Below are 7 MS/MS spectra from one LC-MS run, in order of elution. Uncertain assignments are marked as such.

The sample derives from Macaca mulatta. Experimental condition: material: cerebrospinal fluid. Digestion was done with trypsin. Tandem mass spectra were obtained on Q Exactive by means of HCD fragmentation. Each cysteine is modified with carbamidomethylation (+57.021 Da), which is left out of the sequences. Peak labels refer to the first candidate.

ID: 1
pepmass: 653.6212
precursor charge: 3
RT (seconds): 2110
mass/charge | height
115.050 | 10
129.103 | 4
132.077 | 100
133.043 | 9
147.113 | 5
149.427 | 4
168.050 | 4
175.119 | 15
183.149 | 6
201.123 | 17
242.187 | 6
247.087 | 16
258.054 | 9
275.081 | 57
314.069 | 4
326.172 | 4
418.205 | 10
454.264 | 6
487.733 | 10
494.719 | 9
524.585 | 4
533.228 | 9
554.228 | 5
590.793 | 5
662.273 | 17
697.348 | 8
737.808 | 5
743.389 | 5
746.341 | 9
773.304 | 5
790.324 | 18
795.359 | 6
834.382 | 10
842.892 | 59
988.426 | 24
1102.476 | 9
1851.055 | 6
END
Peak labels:
175.119,y1+ +R
418.205,y3+ +QD
533.228,y4+ +D
662.273,y5+ +E
790.324,y6+ +Q
988.426,y8+ +PT
494.719,y8++
1102.476,y9+ +N
842.892,y14++
275.081,b2+ +NC
773.304,y6-NH3+
834.382,y14-NH3++
258.054,b2-NH3+
247.087,a2+
326.172,int PLD
454.264,int PLDK
697.348,int PLDKEN
133.043,Imm-C(cam)
Best candidate: NCPLDKENPTQEDQDR (firm)
Elemental formula: C77H123N25O33S; Calculated monoisotopic mass: 1957.8436 Da; Observed mass: 1957.842 Da; Peptide ends: one end was not made by the enzyme

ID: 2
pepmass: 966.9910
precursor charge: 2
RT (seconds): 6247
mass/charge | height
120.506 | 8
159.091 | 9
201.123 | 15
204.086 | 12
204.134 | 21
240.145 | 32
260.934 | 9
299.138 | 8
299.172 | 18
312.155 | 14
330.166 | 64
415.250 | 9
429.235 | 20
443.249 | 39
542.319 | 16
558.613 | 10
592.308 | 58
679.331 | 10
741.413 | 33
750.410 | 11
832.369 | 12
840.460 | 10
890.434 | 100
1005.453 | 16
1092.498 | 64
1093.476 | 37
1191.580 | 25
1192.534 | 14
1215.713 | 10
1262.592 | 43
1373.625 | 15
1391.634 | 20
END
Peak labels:
204.134,y2+ +GK
592.308,y5+ +PQY
890.434,y8+ +PNS
1005.453,y9+ +D
1092.498,y10+ +S
1262.592,y12+ +AV
201.123,b2+ +LS
330.166,b3+ +E
443.249,b4+ +L
542.319,b5+ +V
741.413,b7+ +QA
1373.625,y13-NH3+
312.155,b3-H2O+
299.172,int VQA
429.235,int SELV
Best candidate: LSELVQAVSDPNSPQYGK picked at isotope +1 (firm)
Elemental formula: C84H134N22O30; Calculated monoisotopic mass: 1930.9636 Da; Observed mass: 1931.967 Da (M+1 peak)

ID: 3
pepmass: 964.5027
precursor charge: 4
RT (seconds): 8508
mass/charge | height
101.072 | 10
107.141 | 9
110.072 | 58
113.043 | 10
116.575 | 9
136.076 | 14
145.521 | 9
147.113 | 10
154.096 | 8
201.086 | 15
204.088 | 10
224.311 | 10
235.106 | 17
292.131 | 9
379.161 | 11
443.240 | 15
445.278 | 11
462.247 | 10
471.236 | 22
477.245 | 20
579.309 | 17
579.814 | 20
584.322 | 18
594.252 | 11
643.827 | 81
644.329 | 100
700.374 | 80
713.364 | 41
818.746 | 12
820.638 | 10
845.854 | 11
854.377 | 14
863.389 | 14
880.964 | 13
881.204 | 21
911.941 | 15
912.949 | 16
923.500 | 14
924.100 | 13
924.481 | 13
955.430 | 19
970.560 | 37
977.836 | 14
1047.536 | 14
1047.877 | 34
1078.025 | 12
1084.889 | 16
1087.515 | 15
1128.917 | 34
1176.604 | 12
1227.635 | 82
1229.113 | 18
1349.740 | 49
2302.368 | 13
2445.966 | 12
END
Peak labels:
147.113,y1+ +K
445.278,y4+ +QGL
970.560,y10+
1227.635,y23++
818.746,y23+++
1047.536,y29+++
235.106,b2+ +SF
471.236,b4+ +VH
584.322,b5+ +L
713.364,b6+ +E
923.500,b8+ +PL
462.247,b8++
579.309,b10++ +PH
643.827,b11++ +E
700.374,b12++ +L
912.949,b16-NH3++
1078.025,b19-NH3++
443.240,a4+
477.245,int HLEP
101.072,Imm-Q
110.072,Imm-H
136.076,Imm-Y
579.814,b10++ 13C
644.329,b11++ 13C
1047.877,y29+++ 13C
Best candidate: SFVHLEPLPHELPCGQTQTVQAHYILNGGALQGLK picked at isotope +2 (good)
Elemental formula: C173H270N48O50S; Calculated monoisotopic mass: 3851.9781 Da; Observed mass: 3853.982 Da (M+2 peak)

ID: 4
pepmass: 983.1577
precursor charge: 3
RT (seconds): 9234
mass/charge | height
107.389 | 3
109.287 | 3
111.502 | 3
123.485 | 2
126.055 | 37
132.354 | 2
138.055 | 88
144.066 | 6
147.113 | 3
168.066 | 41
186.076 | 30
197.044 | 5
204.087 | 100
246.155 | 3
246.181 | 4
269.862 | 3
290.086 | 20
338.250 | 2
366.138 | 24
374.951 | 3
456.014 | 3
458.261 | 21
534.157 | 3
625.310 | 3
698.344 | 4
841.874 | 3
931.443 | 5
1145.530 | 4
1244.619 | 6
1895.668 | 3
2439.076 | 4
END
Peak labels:
147.113,y1+ +K
246.181,y2+ +V
458.261,y4+ +PD
931.443,y8+
1145.530,y10+ +DV
698.344,y6-H2O+
Best candidate: DTLMISRTPEVTCVVVDVSQEEPDVK picked at isotope +1 (tentative)
Observed mass: 2946.451 Da (M+1 peak)

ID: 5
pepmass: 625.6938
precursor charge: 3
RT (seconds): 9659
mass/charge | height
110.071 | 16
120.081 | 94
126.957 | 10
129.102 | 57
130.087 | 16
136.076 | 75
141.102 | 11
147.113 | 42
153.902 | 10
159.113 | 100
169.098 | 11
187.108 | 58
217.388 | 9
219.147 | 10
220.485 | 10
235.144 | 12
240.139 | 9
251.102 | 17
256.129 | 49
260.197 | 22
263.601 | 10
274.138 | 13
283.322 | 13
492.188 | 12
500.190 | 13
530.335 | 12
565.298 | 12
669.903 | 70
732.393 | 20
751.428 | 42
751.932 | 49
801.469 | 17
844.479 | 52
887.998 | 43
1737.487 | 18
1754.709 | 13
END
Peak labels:
147.113,y1+ +K
260.197,y2+ +L
669.903,y11++
751.428,y12++ +Y
844.479,y14++ +SV
887.998,y15++ +S
187.108,b2+ +VS
274.138,b3+ +S
129.102,y1-H2O+
130.087,y1-NH3+
169.098,b2-H2O+
256.129,b3-H2O+
159.113,a2+
136.076,Imm-Y
751.932,y12++ 13C
Best candidate: VSSVYPLDRLEIELLK picked at isotope +1 (good)
Elemental formula: C86H144N20O26; Calculated monoisotopic mass: 1873.0561 Da; Protein's organism: Macaca mulatta; Observed mass: 1874.060 Da (M+1 peak)

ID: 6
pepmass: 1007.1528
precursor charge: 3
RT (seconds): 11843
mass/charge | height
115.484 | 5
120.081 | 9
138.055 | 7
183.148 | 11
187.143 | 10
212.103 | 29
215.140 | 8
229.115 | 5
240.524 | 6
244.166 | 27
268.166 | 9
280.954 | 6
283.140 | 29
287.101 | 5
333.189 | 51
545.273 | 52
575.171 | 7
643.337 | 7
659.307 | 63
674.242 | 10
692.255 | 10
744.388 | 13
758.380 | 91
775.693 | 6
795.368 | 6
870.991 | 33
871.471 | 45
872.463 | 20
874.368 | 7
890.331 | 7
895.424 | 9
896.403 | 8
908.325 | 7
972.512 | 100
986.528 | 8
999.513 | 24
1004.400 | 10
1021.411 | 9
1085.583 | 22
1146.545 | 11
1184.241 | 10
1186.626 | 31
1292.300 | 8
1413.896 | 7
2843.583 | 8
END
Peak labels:
333.189,y3+ +GTR
545.273,y5+ +PD
659.307,y6+ +N
758.380,y7+ +V
871.471,y8+ +I
972.512,y9+ +T
1085.583,y10+ +I
1186.626,y11+ +T
999.513,y19++
692.255,b6+
908.325,b8+ +TD
1021.411,b9+ +L
575.171,b5-H2O+
674.242,b6-H2O+
890.331,b8-H2O+
187.143,int IT-CO
212.103,int PN
215.140,int IT
268.166,int GPI
283.140,int PNA
120.081,Imm-F
Best candidate: EDCTSVTDLPNAFDGPITITIVNPDGTR picked at isotope +1 (good)
Elemental formula: C128H204N34O48S; Calculated monoisotopic mass: 3017.4288 Da; Protein's organism: Macaca mulatta; Observed mass: 3018.437 Da (M+1 peak)

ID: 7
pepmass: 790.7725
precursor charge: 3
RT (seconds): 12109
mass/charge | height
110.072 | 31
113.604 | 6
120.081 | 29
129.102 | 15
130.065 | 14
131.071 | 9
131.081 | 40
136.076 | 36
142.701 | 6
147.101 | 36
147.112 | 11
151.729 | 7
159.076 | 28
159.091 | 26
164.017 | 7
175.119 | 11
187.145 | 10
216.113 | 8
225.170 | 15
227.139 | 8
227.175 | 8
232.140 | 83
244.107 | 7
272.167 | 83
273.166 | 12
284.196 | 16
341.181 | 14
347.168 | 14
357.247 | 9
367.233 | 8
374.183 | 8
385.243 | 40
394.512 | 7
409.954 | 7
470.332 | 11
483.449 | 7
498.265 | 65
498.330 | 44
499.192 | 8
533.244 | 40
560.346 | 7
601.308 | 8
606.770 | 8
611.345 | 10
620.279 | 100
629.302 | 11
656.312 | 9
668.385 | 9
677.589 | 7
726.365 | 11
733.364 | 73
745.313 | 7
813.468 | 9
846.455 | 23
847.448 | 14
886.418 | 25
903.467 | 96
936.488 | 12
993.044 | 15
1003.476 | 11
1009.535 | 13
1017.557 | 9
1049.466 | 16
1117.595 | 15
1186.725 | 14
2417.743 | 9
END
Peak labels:
175.119,y1+ +R
232.140,y2+ +G
347.168,y3+ +D
533.244,y4+ +W
620.279,y5+ +S
733.364,y6+ +L
846.455,y7+ +L
903.467,y8+ +G
1117.595,y10+ +TI
936.488,y17++
993.044,y18++ +L
159.076,b2+ +TG
385.243,b4+ +LL
498.330,b5+ +L
813.468,b8+ +LSD
367.233,b4-H2O+
668.385,b13-H2O++
131.081,a2+
357.247,a4+
470.332,a5+
227.175,int LL
284.196,int GLL
341.181,int PDK
159.091,Imm-W
Best candidate: TGLLLLSDPDKVTIGLLSWDGR picked at isotope +1 (firm)
Elemental formula: C107H177N27O33; Calculated monoisotopic mass: 2368.3002 Da; Observed mass: 2369.296 Da (M+1 peak)